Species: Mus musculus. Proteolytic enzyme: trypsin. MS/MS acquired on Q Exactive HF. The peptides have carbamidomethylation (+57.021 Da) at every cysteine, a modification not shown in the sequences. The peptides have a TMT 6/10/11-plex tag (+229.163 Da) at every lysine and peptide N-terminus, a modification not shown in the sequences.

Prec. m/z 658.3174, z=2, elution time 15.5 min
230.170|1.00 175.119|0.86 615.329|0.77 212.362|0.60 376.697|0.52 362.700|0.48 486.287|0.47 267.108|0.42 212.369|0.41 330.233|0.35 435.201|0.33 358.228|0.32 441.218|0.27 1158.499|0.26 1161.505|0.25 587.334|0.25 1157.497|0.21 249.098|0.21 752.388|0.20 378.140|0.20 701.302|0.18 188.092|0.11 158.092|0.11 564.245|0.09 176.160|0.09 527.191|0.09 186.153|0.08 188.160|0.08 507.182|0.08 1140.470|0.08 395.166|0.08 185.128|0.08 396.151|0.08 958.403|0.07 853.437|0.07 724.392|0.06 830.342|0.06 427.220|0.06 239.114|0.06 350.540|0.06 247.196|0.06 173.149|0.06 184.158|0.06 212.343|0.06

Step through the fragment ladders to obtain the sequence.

For the precursor at m/z 658.3174 in charge state 2+, the neutral mass is 1314.620 Da.

y ladder from the C-terminus, baseline water + proton = 19.018:
y1 175.119: +156.101 = R
y3 435.201: +260.082 = a gap, perhaps E + M
y4 564.245: +129.044 = E
y5 701.302: +137.057 = H
y6 830.342: +129.040 = E
y7 958.403: +128.061 = Q
Delta mass, final y ion to intact peptide (MH+): 357.22 = Q with the terminal +229.16

b ladder, starting at 1.007 for a proton, read from the N-terminus:
b1 358.228: +357.221 = Q with the terminal +229.16
b2 486.287: +128.059 = Q
b3 615.329: +129.042 = E
b4 752.388: +137.059 = H

So far the sequence reads QQEHE[gap 260.082]R, with masses in place of the unread parts.

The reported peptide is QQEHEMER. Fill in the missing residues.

- ME: calculated 260.083, observed 260.082
Peptide mass: 1314.619 Da (calculated).

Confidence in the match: 0.99
Assignments:
ion	m/z
y1	175.119
y3	435.201
y4	564.245
y5	701.302
y6	830.342
y7	958.403
b1	358.228
b2	486.287
b3	615.329
b4	752.388
b4++	376.697
b5++	441.218
y1-NH3	158.092
a1	330.233
a3	587.334
a4	724.392
internal EH-CO	239.114
internal EH-H2O	249.098
internal EH	267.108
internal EHE-H2O	378.140
internal QEH	395.166
internal EHE	396.151
internal EHEM	527.191
intact tag	230.170